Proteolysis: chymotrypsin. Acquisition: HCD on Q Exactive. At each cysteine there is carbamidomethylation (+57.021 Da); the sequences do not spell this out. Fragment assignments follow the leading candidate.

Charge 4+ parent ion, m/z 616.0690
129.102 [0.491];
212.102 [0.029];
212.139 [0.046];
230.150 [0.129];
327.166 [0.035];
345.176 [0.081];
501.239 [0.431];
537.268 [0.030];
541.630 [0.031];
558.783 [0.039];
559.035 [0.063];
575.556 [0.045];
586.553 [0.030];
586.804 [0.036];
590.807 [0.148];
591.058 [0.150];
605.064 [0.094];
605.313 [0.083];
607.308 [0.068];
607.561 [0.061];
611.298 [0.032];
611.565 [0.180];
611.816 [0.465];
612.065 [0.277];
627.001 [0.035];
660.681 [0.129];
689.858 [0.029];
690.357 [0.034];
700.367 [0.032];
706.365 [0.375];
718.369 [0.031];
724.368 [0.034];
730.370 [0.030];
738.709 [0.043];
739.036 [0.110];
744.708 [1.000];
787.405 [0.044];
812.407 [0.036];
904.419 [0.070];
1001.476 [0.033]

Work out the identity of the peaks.
| m/z | ion |
|---|---|
| 724.37 | y6 |
| 689.86 | y12(2+) |
| 718.37 | y13(2+) +G |
| 812.41 | y15(2+) +ST |
| 627.00 | y17(3+) +VR |
| 660.68 | y18(3+) +T |
| 706.37 | y19(3+) +H |
| 744.71 | y20(3+) +D |
| 558.78 | y20(4+) |
| 787.41 | y21(3+) +K |
| 230.15 | b2 +TK |
| 345.18 | b3 +D |
| 590.81 | b11(2+) |
| 541.63 | b15(3+) |
| 212.14 | b2-H2O |
| 327.17 | b3-H2O |
| 611.57 | prec-H2O(4+) |
| 611.82 | prec-NH3(4+) |
| 559.04 | y20(4+) isotope |
| 612.07 | prec-NH3(4+) isotope |
| 690.36 | y12(2+) isotope |

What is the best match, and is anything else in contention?
TKDHTVRSTGPAKSRDGERTVY
Conf.: 0.99